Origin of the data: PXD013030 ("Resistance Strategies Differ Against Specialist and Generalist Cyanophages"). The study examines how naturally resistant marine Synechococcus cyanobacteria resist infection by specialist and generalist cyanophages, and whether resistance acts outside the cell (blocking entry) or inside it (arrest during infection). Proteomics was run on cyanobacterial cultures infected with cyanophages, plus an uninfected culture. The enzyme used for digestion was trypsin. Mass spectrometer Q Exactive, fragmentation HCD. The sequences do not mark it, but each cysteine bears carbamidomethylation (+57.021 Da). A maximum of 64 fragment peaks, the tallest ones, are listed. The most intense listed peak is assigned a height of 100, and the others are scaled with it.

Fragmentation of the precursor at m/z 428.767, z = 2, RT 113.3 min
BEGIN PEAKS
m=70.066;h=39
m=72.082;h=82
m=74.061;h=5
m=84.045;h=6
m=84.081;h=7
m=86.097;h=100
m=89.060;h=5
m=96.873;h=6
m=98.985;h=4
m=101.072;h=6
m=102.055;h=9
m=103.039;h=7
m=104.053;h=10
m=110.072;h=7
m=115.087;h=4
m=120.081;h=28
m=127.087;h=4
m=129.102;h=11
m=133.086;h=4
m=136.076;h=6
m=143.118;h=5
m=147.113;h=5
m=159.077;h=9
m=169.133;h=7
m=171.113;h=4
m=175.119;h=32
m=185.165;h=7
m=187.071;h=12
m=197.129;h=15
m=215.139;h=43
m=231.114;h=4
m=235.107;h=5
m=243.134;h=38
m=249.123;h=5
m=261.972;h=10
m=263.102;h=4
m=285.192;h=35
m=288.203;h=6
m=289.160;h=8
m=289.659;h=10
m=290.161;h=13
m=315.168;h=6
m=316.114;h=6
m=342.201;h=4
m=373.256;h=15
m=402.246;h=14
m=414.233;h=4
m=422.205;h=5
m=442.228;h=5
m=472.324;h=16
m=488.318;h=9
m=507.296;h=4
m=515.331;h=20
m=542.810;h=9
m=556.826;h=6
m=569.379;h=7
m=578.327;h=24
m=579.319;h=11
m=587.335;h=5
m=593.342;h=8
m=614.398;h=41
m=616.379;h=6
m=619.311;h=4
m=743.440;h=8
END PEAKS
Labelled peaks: 72.082 imm V | 84.045 imm E-H2O | 86.097 imm L/I | 102.055 imm E | 175.119 y1 | 215.139 a2 | 243.134 b2 | 289.160 y2 | 342.201 b3 | 402.246 y3 | 515.331 y4 | 614.398 y5 | 743.440 y6
Rank 1: LEVLLNR (prob. 99%)
Formula: C38H69N11O11 | Explained intensity: 47% | Bond coverage: 6 of 6 | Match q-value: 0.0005 | Precursor neutral mass: 855.519 Da